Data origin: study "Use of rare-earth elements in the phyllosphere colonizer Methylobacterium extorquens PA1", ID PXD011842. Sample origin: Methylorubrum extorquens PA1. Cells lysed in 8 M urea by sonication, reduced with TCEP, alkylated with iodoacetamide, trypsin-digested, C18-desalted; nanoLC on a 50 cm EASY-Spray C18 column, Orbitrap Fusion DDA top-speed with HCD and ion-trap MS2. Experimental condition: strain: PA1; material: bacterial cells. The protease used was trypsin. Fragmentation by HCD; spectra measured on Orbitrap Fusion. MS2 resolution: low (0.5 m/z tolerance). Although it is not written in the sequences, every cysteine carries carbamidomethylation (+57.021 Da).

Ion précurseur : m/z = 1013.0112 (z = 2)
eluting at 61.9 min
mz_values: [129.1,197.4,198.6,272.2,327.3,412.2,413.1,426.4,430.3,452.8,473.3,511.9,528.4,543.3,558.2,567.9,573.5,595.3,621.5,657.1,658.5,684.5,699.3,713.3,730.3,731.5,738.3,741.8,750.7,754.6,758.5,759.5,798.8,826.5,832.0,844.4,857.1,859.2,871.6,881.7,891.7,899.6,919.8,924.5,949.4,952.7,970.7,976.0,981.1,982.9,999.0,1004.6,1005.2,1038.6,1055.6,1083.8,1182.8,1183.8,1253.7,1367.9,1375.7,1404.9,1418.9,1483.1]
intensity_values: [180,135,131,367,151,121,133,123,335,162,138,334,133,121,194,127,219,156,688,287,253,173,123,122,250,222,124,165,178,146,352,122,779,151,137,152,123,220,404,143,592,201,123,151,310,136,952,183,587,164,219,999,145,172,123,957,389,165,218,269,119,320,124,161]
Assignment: GADGEIDNAVLVLHGTTGTGK [very likely]
Modified residues: none
Elemental formula: C85H141N25O32
Monoisotopic mass: 2024.0174 Da
Matched intensity: 53%
Bonds covered: 12 of 20
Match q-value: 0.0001
Measured neutral mass: 2024.008 Da
Peak labels:
| m/z | ion |
|---|---|
| 129.1 | b2 |
| 412.2 | b5-H2O |
| 430.3 | b5 |
| 543.3 | b6 |
| 621.5 | y7 |
| 658.5 | b7 |
| 684.5 | y14 2+ |
| 754.6 | b8-H2O |
| 758.5 | y8 |
| 759.5 | y8 13C |
| 798.8 | y16 2+ |
| 826.5 | b9-NH3 |
| 871.6 | y9 |
| 891.7 | y18 2+ |
| 924.5 | b10-H2O |
| 949.4 | y19 2+ |
| 952.7 | y10-H2O |
| 970.7 | y10 |
| 1038.6 | b11-NH3 |
| 1055.6 | b11 |
| 1083.8 | y11 |
| 1182.8 | y12 |
| 1183.8 | y12 13C |
| 1253.7 | y13 |
| 1367.9 | y14 |
| 1404.9 | b14 |
| 1483.1 | y15 |